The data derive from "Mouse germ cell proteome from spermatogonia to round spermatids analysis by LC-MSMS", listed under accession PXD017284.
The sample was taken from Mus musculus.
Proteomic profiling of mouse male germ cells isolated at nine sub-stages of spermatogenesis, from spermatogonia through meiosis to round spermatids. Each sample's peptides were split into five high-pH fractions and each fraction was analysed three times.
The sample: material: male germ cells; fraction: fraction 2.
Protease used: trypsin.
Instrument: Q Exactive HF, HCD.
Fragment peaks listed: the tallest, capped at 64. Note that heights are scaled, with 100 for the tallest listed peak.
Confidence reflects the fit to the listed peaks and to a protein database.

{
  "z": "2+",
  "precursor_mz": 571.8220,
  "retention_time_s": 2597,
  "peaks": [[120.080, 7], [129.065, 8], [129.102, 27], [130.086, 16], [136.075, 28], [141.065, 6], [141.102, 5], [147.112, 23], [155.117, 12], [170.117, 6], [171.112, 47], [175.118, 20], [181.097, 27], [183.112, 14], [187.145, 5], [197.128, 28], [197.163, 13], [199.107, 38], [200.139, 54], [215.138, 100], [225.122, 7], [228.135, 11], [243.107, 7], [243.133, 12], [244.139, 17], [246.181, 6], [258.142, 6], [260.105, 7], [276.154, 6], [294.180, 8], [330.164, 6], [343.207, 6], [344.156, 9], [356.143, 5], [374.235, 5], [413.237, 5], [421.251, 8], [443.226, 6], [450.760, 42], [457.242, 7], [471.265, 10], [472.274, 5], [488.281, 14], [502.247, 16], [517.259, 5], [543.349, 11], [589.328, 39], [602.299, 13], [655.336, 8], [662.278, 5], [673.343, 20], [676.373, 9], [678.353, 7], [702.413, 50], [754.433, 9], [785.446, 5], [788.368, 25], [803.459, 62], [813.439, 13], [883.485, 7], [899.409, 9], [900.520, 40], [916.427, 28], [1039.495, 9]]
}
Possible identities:
#1 ELPTLTNQVK	firm
Modifications: none
Chemical formula: C50H87N13O17
Mass error: -4.2 ppm
Matched intensity: 58%
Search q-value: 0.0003
Source protein: RAD51-associated protein 1 (Rad51ap1, Q8C551)
Protein positions: 92-101
Taxon: Mus musculus
Neutral mass: 1141.629 Da
Labelled peaks:
y1-H2O 129.102
y1-NH3 130.086
y1 147.112
int PT-H2O 181.097
int PT 199.107
int QV-CO 200.139
a2 215.138
b2-H2O 225.122
int QV 228.135
int NQ 243.107
b2 243.133
y2 246.181
int TNQ 344.156
y3 374.235
int PTLT 413.237
int TNQV 443.226
y8++ 450.760
int LTNQ 457.242
y4 488.281
y5 589.328
int PTLTNQ 655.336
y6 702.413
y7-H2O 785.446
y7 803.459
y8-NH3 883.485
y8 900.520
Probably mixed in: AVLHPTGPLYC(+57.02)PEEK, charge 3, m/z 570.95; its peaks: b2 171.112, y2 276.154, b4 421.251, y4 502.247, y5 662.278, b7 676.373